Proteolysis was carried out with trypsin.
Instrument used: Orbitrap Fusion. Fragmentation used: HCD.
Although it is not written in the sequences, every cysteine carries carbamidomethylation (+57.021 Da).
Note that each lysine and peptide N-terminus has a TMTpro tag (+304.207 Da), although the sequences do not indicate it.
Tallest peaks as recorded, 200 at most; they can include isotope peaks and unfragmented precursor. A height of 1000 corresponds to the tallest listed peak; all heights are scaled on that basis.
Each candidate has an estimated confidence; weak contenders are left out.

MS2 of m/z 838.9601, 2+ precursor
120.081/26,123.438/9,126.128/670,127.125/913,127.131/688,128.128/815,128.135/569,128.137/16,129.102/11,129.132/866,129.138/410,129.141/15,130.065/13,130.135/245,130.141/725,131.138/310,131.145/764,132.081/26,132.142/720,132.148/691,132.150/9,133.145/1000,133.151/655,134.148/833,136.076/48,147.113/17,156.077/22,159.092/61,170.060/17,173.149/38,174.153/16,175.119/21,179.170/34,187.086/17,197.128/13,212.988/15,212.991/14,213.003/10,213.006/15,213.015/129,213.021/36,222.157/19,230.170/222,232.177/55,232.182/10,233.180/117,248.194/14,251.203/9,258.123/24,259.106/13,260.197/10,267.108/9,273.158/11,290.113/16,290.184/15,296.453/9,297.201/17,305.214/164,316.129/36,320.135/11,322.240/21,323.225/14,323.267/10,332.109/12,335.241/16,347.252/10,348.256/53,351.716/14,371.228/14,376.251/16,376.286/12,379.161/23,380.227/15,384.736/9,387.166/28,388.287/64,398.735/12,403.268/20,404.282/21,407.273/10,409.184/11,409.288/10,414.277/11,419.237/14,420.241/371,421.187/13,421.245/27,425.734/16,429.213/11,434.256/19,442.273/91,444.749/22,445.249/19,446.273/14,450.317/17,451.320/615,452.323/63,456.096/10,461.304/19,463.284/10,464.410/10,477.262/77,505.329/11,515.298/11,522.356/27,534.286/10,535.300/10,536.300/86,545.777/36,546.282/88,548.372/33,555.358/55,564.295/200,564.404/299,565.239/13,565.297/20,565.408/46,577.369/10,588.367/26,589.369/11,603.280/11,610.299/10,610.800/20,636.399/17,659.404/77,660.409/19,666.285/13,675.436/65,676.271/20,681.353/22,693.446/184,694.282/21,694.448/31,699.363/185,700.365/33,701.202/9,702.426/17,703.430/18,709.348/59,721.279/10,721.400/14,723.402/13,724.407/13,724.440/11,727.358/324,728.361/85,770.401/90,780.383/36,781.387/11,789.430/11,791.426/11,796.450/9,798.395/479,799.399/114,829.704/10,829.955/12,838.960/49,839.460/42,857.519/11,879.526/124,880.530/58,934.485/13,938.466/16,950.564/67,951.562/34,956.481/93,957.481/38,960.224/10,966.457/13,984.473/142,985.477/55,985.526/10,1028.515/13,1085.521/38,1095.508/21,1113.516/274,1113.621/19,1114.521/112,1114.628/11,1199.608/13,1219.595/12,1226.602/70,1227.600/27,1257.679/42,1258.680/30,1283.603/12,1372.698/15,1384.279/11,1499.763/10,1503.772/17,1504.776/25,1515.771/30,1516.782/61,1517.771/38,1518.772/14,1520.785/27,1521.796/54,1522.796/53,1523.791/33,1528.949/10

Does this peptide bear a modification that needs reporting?
The answer is no.

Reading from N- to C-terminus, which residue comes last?
Residue: lysine (K).

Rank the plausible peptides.
DGSYAWEIK
Match confidence: high

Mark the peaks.
133.145  reporter ion
127.125  reporter ion
129.132  reporter ion
134.148  reporter ion
128.128  reporter ion
131.145  reporter ion
130.141  reporter ion
132.142  reporter ion
132.148  reporter ion
127.131  reporter ion
126.128  reporter ion
133.151  reporter ion
451.320  y1+
128.135  reporter ion
798.395  b5+
129.138  reporter ion
420.241  b1+
727.358  b4+
131.138  reporter ion
564.404  y2+
1113.516  b7+
130.135  reporter ion
564.295  b3+
699.363  a4+
693.446  y3+
305.214  cleaved tag
984.473  b6+
879.526  y4+
799.399  b5+ isotope
1114.521  b7+ isotope
956.481  a6+
770.401  a5+
546.282  b3-H2O+
536.300  a3+
728.361  b4+ isotope
477.262  b2+
1226.602  b8+
950.564  y5+
675.436  y3-H2O+
452.323  y1+ isotope
159.092  imm(W)
709.348  b4-H2O+
880.530  y4+ isotope
985.477  b6+ isotope
838.960  precursor++
136.076  imm(Y)
565.408  y2+ isotope
1257.679  y8+
839.460  precursor++ isotope
957.481  a6+ isotope
1085.521  a7+
316.129  int(WE)
780.383  b5-H2O+
951.562  y5+ isotope
700.365  a4+ isotope
694.448  y3+ isotope
1258.680  y8+ isotope
387.166  int(AWE)
421.245  b1+ isotope
1227.600  b8+ isotope
258.123  int(AW)
379.161  int(GSYA)
1095.508  b7-H2O+
565.297  b3+ isotope
1113.621  y6+
128.137  reporter ion
129.141  reporter ion
966.457  b6-H2O+
421.187  int(YAW)
829.955  precursor-H2O++
429.213  int(WEI)
1114.628  y6+ isotope
781.387  b5-H2O+ isotope
132.150  reporter ion

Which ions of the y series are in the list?
y1, y2, y3, y4, y5, y6 and y8.

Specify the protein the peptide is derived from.
LRP chaperone MESD (Mesd, Q5U2R7), residues 154 to 162 (shared; other genes: 1).

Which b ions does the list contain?
b1, b2, b3, b4, b5, b6, b7 and b8.

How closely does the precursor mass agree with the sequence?
Theory gives m/z 838.9606; the error is then -0.6 ppm.